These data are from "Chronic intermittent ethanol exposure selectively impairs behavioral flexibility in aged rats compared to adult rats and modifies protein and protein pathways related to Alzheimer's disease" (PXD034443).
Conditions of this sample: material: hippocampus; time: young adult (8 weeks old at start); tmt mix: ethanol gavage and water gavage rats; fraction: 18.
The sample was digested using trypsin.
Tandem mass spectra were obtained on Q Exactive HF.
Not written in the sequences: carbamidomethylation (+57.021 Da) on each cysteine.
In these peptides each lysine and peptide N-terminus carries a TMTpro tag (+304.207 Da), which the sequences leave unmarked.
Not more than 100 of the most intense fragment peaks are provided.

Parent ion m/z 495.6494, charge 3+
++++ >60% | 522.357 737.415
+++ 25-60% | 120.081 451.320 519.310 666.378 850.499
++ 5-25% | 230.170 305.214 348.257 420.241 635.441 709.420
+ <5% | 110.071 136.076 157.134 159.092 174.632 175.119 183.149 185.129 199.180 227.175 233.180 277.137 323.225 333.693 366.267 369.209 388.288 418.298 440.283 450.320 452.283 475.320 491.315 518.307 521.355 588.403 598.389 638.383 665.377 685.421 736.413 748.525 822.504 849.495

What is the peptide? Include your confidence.
DVFALIAK
Certainty: 0.99
Alternatives: none in contention

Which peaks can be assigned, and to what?
m/z 120.08: imm. F
m/z 157.13: internal-AL-CO
m/z 185.13: internal-AL
m/z 199.18: internal-LI-CO
m/z 227.18: internal-LI
m/z 305.21: whole tag
m/z 420.24: b1
m/z 451.32: y1
m/z 491.32: a2
m/z 519.31: b2
m/z 522.36: y2
m/z 635.44: y3
m/z 638.38: a3
m/z 666.38: b3
m/z 709.42: a4
m/z 737.42: b4
m/z 748.53: y4
m/z 822.50: a5
m/z 850.50: b5

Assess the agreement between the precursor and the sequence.
Error +0.3 ppm vs. calculated m/z 495.6493.